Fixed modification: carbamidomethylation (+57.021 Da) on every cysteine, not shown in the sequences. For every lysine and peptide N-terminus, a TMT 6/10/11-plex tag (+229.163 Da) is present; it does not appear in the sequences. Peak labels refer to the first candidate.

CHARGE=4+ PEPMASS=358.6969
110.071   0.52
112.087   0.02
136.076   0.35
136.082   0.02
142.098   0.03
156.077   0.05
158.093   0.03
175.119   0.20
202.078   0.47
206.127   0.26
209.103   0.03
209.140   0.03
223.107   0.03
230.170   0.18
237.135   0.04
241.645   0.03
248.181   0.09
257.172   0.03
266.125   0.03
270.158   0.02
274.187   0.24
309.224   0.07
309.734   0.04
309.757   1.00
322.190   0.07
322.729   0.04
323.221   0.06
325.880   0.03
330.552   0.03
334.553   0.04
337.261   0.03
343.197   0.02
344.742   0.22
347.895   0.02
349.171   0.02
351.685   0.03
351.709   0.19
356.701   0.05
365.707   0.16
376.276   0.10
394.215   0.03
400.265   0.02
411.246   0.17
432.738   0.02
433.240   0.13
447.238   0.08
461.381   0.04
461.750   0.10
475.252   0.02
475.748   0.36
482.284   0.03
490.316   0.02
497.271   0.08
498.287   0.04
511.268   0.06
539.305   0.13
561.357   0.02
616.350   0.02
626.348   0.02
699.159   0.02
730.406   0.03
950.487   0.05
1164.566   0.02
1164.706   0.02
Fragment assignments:
y1 +R: 175.119
y2 +V: 274.187
y3 +H: 411.246
y3++: 206.127
y4 +A: 482.284
y4++: 241.645
y5 +G: 539.305
y5++: 270.158
y6++ +Y: 351.685
b4++: 322.190
b5 +S: 730.406
b5++: 365.707
b6++ +Y: 447.238
b7 +G: 950.487
b7++: 475.748
b8++ +A: 511.268
y1-NH3: 158.093
y3-NH3: 394.215
b2-NH3: 498.287
b4-NH3: 626.348
b5-H2O++: 356.701
internal-AH: 209.103
internal-HV-CO: 209.140
internal-HV: 237.135
internal-GAH: 266.125
imm. H: 110.071
imm. R-NH3: 112.087
imm. Y: 136.076
intact tag: 230.170
Assignment: REAGSYGAHVR
Estimated confidence: 0.99
Modifications: only the fixed ones
Bond coverage: 7 of 10
Observed mass: 1430.758 Da

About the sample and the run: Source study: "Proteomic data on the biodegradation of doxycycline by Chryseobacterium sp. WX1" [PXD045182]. The sample was obtained from Chryseobacterium sp. P567. The sample: strain: WX1; material: cells; time: 24 h; medium: doxycycline degradation medium. Protein cleavage by trypsin. Data were collected with HCD fragmentation on Orbitrap Exploris 480.